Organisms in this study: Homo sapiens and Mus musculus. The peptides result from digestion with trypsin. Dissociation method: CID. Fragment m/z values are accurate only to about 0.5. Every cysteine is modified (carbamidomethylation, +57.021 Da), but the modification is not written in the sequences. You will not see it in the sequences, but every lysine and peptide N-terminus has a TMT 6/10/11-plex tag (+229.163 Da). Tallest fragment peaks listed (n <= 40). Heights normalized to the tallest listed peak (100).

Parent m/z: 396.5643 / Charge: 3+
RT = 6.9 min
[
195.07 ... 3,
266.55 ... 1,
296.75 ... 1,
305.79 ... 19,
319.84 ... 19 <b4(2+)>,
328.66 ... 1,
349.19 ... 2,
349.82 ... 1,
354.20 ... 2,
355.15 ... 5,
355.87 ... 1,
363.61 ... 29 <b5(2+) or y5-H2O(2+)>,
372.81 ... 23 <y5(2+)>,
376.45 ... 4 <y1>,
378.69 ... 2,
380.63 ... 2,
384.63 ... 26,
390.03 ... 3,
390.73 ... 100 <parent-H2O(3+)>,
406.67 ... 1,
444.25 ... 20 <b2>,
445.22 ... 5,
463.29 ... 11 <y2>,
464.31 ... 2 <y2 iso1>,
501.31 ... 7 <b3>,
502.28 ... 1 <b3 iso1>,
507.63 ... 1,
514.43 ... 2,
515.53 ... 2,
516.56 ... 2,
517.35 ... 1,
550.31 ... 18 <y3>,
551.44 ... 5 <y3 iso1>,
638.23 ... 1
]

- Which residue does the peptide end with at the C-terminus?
  Lysine, K.

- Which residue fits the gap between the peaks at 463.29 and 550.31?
  The distance between the peaks is 87.02, which fits the residue mass of serine (S), 87.03.

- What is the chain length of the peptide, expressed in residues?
  The peptide has 7 residues.

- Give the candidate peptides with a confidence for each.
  {"VDGHSSK": "95%"}

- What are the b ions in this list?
  b2, b3 and b4.

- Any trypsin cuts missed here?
  None present.

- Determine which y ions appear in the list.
  y1, y2, y3 and y5.

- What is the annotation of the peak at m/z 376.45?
  The ion at m/z 376.45 is y1, corresponding to the last residue (K), charge 1+.